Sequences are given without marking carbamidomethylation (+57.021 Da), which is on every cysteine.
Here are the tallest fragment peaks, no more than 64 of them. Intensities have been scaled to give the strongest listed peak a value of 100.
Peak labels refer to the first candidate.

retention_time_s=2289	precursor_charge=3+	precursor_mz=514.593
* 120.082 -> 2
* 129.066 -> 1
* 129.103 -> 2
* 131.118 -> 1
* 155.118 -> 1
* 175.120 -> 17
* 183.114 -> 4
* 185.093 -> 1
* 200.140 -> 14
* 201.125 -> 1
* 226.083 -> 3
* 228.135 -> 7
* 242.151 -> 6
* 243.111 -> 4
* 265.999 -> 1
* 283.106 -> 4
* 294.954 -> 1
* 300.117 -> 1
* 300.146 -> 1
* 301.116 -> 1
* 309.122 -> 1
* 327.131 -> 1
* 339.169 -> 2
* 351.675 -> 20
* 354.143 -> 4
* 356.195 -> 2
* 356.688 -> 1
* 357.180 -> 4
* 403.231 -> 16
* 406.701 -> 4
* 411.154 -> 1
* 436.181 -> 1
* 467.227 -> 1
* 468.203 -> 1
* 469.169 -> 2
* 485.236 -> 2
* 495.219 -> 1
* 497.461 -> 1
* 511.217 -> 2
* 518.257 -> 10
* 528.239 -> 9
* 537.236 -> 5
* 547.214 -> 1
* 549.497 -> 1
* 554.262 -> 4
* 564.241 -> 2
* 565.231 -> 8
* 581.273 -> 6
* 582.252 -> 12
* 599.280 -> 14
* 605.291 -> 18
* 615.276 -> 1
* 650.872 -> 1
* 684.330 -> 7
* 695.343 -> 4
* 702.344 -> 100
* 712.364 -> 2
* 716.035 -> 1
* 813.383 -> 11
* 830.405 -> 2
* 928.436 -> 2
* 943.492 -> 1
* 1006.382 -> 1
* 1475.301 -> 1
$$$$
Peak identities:
ion	m/z
y1	175.120
y3	403.231
y4	518.257
y5	605.291
y6	702.344
y6²⁺	351.675
y7	830.405
y8	943.492
b2	228.135
b3	357.180
b5	528.239
b6	599.280
b7	712.364
y6-H2O	684.330
y7-NH3	813.383
y7-H2O²⁺	406.701
b3-H2O	339.169
b5-NH3	511.217
b6-H2O	581.273
b6-NH3	582.252
b7-NH3	695.343
a2	200.140
int. GA	129.066
int. PS	185.093
int. LQ	242.151
int. NGA	243.111
int. ENG-H2O	283.106
int. ENG	301.116
int. NGAL	356.195
Candidates:
  NLENGALQPSDLDR (99%)
Modifications: none | Monoisotopic mass: 1540.7481 Da | Matched intensity: 81% | Protein's organism: Homo sapiens

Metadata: The sample under study is from Homo sapiens. The peptides come from proteins digested with trypsin. Tandem mass spectra were obtained by HCD.